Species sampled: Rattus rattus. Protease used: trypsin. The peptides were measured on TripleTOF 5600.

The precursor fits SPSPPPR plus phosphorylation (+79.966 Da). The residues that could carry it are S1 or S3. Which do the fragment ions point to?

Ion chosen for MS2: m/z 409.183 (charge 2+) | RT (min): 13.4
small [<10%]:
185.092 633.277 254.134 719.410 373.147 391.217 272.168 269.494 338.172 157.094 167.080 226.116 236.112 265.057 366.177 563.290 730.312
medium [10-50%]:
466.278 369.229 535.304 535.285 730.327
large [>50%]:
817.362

The answer is S3, corresponding to SPS[Phospho]PPPR. b2 at 185.092, y5 at 633.277 and y6 at 730.327 can be matched with the modification on S3, but not with it on S1.

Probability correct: 99%
Peak labels: b2-H2O = 167.080 | b2 = 185.092 | internal PS[Phospho] = 265.057 | y3 = 369.229 | y4 = 466.278 | y5-H3PO4 = 535.304 | y5 = 633.277 | y6 = 730.327 | precursor = 817.362